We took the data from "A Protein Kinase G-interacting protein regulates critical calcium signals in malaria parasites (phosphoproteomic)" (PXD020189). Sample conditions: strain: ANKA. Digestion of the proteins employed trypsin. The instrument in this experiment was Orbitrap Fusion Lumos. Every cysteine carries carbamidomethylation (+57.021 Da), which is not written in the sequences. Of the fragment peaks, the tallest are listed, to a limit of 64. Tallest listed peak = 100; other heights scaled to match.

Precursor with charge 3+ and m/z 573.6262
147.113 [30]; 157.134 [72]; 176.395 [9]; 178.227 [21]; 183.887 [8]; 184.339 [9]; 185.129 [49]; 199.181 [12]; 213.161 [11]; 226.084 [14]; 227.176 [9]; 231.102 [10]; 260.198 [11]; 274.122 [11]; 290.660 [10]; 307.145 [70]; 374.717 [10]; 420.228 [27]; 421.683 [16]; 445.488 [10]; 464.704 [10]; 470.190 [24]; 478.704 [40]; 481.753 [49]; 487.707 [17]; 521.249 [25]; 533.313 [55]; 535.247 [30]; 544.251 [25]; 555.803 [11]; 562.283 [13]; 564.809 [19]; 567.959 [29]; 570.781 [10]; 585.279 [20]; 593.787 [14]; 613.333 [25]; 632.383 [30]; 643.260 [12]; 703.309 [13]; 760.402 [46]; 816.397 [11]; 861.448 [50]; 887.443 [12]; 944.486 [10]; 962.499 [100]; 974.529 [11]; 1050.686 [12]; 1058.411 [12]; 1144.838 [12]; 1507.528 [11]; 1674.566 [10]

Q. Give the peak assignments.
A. 307.145 is y2+, 533.313 is y4+, 478.704 is b8-H2O++, 535.247 is b9-H2O++, 632.383 is y5+, 147.113 is y1+, 420.228 is y3+, 544.251 is b9++, 487.707 is b8++, 421.683 is b7-H2O++, 226.084 is b2-H2O+, 593.787 is b10++, 974.529 is y8+

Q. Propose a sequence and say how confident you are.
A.
1. ENQHVHDNLVLICK: 99%

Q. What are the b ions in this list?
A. b8, b9 and b10.